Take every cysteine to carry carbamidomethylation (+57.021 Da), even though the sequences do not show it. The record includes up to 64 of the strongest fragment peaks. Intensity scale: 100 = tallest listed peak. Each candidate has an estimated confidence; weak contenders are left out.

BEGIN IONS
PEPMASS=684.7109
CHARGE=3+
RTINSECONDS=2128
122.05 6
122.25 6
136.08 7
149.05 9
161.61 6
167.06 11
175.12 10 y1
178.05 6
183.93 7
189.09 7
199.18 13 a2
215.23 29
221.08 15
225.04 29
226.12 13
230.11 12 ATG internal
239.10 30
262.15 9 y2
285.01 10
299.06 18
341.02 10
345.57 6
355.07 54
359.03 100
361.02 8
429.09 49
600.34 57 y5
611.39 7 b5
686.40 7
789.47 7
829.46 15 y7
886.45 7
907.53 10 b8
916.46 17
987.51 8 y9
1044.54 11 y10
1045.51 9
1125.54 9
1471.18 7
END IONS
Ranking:
  LLDRLPQATGASTQPQLSR (confidence 0.90)
Mods: none | Formula: C87H150N28O29 | Intensity explained: 23% | Protein match: Chaperone protein ClpB (clpB, P9WPD1) | Taxon: Mycobacterium tuberculosis | Residues the ladder does not order: L1-L5, P6-A8, A11-S12, T13-Q14, P15-L17

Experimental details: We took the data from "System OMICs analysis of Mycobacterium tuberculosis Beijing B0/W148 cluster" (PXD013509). Species of origin: Mycobacterium tuberculosis. Proteogenomic and multi-omics characterisation of Mycobacterium tuberculosis strain RUS_B0, a representative of the Beijing B0/W148 cluster, compared with reference strain H37Rv. Label-free proteomics of cultured cells was combined with genome and RNA-seq data to find expression differences, correct gene start sites and identify new genes; the H37Rv proteome came from a separate dataset. Protease: trypsin. The mass spectrometer was Q Exactive.